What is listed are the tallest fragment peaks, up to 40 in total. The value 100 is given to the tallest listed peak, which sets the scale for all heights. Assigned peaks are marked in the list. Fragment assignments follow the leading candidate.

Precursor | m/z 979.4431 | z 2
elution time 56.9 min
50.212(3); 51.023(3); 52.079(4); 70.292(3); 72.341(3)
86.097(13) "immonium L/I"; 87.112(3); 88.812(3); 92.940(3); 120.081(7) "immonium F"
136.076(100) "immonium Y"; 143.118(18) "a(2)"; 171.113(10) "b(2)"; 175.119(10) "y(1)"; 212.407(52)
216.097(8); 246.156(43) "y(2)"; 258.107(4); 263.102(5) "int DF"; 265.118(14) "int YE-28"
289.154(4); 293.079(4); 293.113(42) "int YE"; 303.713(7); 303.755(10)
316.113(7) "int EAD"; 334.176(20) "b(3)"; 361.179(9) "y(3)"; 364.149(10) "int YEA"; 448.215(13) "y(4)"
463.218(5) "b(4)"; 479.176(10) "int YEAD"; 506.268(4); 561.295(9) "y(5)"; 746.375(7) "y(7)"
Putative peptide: GIYEADFDEATGQLSDAR (99%)
PTMs: none; Calculated mass: 1956.8701 Da; Precursor error: +0.8 ppm; Backbone bonds with an ion: 9 of 17; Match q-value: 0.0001; Observed mass: 1956.872 Da

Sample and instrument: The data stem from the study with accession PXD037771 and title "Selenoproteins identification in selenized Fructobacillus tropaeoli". The sample originates from Fructobacillus tropaeoli. Sample conditions: strain: CRL 2034; material: cell-free extract; medium: MRSf; time: 24 h growth; extract: size-exclusion chromatography selenium peak fraction, trypsin digest. Protein digestion was performed with trypsin. Fragmentation: HCD; instrument: Q Exactive HF.